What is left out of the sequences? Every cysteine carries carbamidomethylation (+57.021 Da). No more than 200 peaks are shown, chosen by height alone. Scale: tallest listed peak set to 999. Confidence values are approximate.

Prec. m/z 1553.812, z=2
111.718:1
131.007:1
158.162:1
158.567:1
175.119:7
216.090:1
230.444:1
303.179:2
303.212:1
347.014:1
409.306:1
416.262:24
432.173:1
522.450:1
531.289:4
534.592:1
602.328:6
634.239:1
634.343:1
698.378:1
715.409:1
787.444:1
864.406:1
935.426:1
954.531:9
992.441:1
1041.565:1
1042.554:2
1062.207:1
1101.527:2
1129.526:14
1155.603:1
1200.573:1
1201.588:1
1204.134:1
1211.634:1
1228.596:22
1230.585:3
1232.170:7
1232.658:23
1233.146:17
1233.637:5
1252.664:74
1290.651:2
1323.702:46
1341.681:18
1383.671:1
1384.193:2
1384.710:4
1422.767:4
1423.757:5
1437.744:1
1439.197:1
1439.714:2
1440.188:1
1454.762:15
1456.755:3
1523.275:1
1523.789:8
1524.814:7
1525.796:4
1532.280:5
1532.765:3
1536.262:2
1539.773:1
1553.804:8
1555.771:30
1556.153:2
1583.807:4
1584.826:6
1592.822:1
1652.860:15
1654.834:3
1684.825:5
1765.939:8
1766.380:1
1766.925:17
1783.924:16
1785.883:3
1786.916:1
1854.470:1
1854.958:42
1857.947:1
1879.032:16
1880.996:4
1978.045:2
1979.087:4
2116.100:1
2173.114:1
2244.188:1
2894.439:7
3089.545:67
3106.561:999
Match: LVQSTDGYAGHVIIETVAPNSPAAIADLQR
Match probability: 60%
Neutral mass: 3105.609 Da
Peak labels:
175.119	y1
303.179	y2
416.262	y3
432.173	int QSTD
531.289	y4
602.328	y5
698.378	y6-NH3
715.409	y6
864.406	b8
954.531	y9
1041.565	y10
1101.527	a11
1129.526	b11
1155.603	y11
1228.596	b12
1252.664	y12
1323.702	y13
1341.681	b13
1422.767	y14
1437.744	b14-NH3
1454.762	b14
1553.804	precursor++
1583.807	b15
1652.860	y16
1765.939	y17
1783.924	b17
1854.958	b18
1879.032	y18

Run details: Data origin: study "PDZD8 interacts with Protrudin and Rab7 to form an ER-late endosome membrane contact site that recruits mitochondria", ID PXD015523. Sample organism: Homo sapiens. DSP-crosslinked HCT116 lysates; antibody pull-down on protein G magnetic beads, on-column trypsin digestion, C18 StageTips; 50 cm PepMap column, 140 min gradient, Q Exactive Plus, data-dependent top-10 HCD; MaxQuant/Andromeda peak lists. Sample details: strain: HCT116; material: cells; treatment: DSP crosslinking; extract: immunoprecipitation, on-bead tryptic digest. The proteins were cleaved with trypsin. The measurements were made on Q Exactive Plus. Peaks come from MaxQuant's processed lists, in which most multiply charged fragments are given as 1+.